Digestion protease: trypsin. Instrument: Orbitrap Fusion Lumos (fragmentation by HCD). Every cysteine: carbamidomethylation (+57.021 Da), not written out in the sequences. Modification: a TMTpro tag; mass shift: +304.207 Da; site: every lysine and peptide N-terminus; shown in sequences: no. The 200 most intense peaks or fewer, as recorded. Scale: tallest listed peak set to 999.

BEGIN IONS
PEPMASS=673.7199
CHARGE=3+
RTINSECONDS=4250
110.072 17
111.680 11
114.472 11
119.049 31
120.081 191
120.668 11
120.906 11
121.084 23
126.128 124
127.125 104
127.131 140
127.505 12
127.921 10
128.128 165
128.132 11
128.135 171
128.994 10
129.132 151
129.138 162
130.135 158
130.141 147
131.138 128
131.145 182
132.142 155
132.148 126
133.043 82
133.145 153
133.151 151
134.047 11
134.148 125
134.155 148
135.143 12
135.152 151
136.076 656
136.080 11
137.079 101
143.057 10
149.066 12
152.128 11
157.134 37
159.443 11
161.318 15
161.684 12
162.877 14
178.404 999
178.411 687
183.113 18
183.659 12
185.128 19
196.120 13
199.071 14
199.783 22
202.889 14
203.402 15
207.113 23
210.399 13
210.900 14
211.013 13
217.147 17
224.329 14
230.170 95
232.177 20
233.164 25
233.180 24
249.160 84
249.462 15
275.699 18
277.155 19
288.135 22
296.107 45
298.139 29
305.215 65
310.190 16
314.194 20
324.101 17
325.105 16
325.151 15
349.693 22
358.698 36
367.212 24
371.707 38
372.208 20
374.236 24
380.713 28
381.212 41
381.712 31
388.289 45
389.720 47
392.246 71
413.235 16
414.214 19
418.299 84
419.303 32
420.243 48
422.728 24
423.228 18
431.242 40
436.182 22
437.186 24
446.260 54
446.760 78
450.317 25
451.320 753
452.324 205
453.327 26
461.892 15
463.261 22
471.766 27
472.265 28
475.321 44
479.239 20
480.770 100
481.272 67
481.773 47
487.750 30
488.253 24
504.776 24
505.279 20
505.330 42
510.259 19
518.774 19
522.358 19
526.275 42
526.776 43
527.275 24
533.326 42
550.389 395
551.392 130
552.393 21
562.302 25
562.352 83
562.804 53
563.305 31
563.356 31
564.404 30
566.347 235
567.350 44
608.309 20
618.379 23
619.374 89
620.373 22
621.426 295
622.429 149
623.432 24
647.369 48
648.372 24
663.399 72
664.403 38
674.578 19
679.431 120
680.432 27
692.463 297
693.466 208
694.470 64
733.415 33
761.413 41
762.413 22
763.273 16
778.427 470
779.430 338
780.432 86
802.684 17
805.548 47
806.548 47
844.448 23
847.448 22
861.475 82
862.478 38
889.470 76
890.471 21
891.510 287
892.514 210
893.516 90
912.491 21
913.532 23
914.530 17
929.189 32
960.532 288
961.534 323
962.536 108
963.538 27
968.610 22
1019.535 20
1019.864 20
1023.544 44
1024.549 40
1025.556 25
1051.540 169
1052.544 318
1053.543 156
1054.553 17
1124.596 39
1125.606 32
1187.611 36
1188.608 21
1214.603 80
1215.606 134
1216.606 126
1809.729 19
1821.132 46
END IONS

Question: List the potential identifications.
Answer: LGSTDLCYIAAVK
Chance of being right: 0.99
Alternatives: none close

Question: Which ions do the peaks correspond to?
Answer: 451.320 -> y1; 550.389 -> y2; 275.699 -> y2++; 621.426 -> y3; 692.463 -> y4; 805.548 -> y5; 968.610 -> y6; 418.299 -> b1; 475.321 -> b2; 562.352 -> b3; 663.399 -> b4; 778.427 -> b5; 891.510 -> b6; 1051.540 -> b7; 1214.603 -> b8; 1023.544 -> a7; 437.186 -> internal-LCY; 133.043 -> C(cam) immonium; 136.076 -> Y immonium; 305.215 -> tag ion; 126.128 -> reporter; 127.125 -> reporter; 127.131 -> reporter; 128.128 -> reporter; 128.132 -> reporter; 128.135 -> reporter; 129.132 -> reporter; 129.138 -> reporter; 130.135 -> reporter; 130.141 -> reporter; 131.138 -> reporter; 131.145 -> reporter; 132.142 -> reporter; 132.148 -> reporter; 133.145 -> reporter; 133.151 -> reporter; 134.148 -> reporter; 134.155 -> reporter; 135.143 -> reporter; 135.152 -> reporter; 134.047 -> C(cam) immonium isotope; 137.079 -> Y immonium isotope; 419.303 -> b1 isotope; 452.324 -> y1 isotope; 453.327 -> y1 2nd isotope; 551.392 -> y2 isotope; 552.393 -> y2 2nd isotope; 563.356 -> b3 isotope; 622.429 -> y3 isotope; 623.432 -> y3 2nd isotope; 664.403 -> b4 isotope; 693.466 -> y4 isotope; 694.470 -> y4 2nd isotope; 779.430 -> b5 isotope; 780.432 -> b5 2nd isotope; 806.548 -> y5 isotope; 892.514 -> b6 isotope; 893.516 -> b6 2nd isotope; 1024.549 -> a7 isotope; 1025.556 -> a7 2nd isotope

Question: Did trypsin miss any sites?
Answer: Missed cleavages: none.

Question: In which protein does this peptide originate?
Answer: Endoplasmic reticulum transmembrane helix translocase (ATP13A1, Q9HD20), residues 642 to 654.